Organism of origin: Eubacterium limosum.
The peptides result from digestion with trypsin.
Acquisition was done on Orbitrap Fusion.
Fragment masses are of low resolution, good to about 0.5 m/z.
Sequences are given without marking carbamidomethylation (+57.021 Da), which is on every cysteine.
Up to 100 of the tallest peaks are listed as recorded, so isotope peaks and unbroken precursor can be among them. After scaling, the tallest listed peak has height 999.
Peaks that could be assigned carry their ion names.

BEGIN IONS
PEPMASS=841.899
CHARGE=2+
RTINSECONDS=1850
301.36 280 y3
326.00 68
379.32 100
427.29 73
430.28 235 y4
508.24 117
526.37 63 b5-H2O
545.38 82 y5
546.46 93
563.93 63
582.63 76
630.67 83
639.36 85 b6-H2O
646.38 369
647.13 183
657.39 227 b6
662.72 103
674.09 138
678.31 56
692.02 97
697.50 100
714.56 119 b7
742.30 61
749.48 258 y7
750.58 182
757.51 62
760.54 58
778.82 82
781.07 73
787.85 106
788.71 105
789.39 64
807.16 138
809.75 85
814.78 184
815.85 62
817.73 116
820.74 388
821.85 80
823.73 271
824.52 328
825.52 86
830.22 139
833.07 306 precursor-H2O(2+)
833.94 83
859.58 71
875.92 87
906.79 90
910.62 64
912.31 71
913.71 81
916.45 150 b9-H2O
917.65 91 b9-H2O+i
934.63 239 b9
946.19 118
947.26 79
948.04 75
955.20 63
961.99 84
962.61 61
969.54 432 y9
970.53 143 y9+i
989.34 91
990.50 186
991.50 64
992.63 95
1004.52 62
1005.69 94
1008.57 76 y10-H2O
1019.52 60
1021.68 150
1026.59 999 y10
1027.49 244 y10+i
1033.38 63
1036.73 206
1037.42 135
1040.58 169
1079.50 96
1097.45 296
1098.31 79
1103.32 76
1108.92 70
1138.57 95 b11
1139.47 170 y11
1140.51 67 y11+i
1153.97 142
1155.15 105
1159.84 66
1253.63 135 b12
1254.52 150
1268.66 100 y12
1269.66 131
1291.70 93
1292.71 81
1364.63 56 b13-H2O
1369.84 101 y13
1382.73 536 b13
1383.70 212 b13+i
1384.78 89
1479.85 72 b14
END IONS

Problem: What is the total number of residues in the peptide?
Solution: The peptide has 16 residues.

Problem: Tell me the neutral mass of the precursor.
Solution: A neutral mass of 1681.783 Da follows from (m/z − 1.00728) × 2.

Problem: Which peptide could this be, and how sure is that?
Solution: {"EALTELGGYGFDEPGK": 0.99}

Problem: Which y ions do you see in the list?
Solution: y3, y4, y5, y7, y9, y10, y11, y12 and y13.